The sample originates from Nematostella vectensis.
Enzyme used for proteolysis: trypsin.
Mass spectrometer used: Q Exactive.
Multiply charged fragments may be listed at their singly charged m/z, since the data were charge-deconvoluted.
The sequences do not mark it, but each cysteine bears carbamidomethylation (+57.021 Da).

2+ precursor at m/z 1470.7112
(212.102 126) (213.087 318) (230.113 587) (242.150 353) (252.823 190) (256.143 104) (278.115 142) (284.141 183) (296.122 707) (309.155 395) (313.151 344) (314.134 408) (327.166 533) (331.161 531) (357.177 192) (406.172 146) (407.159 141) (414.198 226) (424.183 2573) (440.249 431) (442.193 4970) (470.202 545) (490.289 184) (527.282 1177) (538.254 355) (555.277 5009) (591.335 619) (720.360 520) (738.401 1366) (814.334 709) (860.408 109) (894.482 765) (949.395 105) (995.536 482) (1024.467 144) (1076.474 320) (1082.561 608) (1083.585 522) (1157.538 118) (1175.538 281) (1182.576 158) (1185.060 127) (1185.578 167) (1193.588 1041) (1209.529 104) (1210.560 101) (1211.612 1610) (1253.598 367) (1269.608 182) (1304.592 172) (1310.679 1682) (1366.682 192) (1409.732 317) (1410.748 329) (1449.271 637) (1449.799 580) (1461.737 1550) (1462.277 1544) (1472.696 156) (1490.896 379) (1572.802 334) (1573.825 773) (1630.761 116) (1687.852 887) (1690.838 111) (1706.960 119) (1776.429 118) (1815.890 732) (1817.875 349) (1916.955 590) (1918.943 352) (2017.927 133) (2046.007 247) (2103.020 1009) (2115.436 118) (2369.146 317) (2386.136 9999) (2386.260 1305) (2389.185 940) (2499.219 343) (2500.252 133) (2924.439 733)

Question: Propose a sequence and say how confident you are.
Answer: DPTQIPWGETGADYVVESTGVFTTLEK
Estimated probability: 0.99

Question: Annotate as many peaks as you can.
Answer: 212.10 is int. TQ-H2O, 213.09 is b2, 230.11 is int. TQ, 242.15 is int. QI, 256.14 is int. PW-CO, 284.14 is int. PW, 296.12 is b3-H2O, 309.16 is int. PTQ-H2O, 314.13 is b3, 327.17 is int. PTQ, 414.20 is a4, 424.18 is b4-H2O, 440.25 is int. PTQI, 442.19 is b4, 470.20 is int. PWGE, 490.29 is y4, 527.28 is a5, 538.25 is b5-NH3, 555.28 is b5, 591.34 is y5, 738.40 is y6, 894.48 is y8, 995.54 is y9, 1024.47 is b9, 1082.56 is y10, 1185.06 is y22-NH3++, 1193.59 is y22++, 1211.61 is y11, 1253.60 is b12, 1310.68 is y12, 1409.73 is y13, 1410.75 is y13 isotope, 1572.80 is y14, 1630.76 is b15, 1687.85 is y15, 1815.89 is y17, 1916.96 is y18, 2046.01 is y19, 2103.02 is y20, 2369.15 is y22-NH3, 2386.14 is y22, 2499.22 is y23

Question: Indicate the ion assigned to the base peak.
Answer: mz=2386.136; ion=y22; description=the last 22 residues (PWGETGADYVVESTGVFTTLEK), charge 1+

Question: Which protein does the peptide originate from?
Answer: Glyceraldehyde-3-phosphate dehydrogenase (NEMVEDRAFT_v1g243086, A7S5Y2), residues 79 to 105.

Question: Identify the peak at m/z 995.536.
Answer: The ion observed at m/z 995.536 is y9. It represents the last 9 residues (TGVFTTLEK), charge 1+.

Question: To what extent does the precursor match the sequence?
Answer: Using the theoretical m/z of 1470.7111, one obtains an error of +0.1 ppm.